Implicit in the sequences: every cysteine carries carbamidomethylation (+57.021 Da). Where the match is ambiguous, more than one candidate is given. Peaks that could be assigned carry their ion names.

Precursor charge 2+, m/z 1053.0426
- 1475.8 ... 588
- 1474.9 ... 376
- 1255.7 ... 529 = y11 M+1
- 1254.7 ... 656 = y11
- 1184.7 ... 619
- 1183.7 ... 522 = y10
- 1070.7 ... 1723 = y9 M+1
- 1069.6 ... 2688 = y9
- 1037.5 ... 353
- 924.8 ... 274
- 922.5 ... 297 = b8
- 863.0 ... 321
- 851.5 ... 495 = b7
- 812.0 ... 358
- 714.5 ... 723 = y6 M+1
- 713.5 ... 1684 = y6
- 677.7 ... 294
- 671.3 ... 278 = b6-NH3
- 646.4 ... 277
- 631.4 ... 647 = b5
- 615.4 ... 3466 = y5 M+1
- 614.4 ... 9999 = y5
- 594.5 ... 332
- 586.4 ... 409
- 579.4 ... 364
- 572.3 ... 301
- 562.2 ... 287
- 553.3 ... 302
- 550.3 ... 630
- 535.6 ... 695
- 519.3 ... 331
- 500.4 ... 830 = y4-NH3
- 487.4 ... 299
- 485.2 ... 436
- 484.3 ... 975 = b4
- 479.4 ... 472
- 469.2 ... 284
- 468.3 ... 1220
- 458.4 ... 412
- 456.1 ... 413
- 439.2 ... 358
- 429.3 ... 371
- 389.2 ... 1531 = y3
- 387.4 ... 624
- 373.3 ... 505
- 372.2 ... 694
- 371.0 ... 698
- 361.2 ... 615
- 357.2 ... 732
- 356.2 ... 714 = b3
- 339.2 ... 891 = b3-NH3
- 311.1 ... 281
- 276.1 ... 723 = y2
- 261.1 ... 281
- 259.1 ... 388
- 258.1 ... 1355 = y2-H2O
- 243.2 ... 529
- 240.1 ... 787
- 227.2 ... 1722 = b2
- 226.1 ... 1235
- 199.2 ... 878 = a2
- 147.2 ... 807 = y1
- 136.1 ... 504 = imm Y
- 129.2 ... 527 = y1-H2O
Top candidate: LIEQFGYANPMQVPQIEK
Certainty: 99%
Alternatives: none
Mods: none
Elemental formula: C96H149N23O28S
Calculated monoisotopic mass: 2104.0663 Da
Share of listed intensity explained: 65%
Backbone bonds with an ion: 12 of 17
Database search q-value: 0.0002
Taxon: Methylorubrum extorquens

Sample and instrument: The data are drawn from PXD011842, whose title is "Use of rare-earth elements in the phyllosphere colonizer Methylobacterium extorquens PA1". The sample was sourced from Methylorubrum extorquens PA1. Protein digestion was performed with trypsin. The measurements used Orbitrap Fusion as the mass spectrometer and HCD for fragmentation. Expect fragment mass errors of up to 0.5 m/z.